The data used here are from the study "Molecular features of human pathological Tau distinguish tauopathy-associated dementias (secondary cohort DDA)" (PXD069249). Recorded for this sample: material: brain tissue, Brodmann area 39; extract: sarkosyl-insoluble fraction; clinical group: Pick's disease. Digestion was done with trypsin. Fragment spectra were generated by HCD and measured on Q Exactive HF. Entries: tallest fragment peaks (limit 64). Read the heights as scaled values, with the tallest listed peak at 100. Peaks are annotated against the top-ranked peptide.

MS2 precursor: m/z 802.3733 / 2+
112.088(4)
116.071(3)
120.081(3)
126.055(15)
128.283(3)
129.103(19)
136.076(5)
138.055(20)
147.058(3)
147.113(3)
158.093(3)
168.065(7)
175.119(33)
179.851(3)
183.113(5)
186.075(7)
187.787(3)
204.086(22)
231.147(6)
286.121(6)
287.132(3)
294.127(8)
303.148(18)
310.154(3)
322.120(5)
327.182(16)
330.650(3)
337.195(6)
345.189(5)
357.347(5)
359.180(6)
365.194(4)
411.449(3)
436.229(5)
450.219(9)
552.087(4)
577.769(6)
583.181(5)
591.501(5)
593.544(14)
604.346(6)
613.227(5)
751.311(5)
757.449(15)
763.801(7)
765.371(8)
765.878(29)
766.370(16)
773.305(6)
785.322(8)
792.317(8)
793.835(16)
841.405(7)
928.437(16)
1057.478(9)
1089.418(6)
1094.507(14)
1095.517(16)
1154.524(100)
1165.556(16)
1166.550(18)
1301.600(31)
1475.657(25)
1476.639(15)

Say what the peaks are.
y1 +R (175.119), y7 (841.405), y8 +S (928.437), y9 +E (1057.478), y10 +P (1154.524), y10^2 (577.769), y11 +F (1301.600), y12 +C[Propionamide] (1475.657), b2 +KC[Propionamide] (303.148), b3 +F (450.219), y1-NH3 (158.093), b2-NH3 (286.121), R-NH3 immonium (112.088), F immonium (120.081), Y immonium (136.076)

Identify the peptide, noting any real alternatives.
KC[Propionamide]FPESYTTEATR (prob. 99%)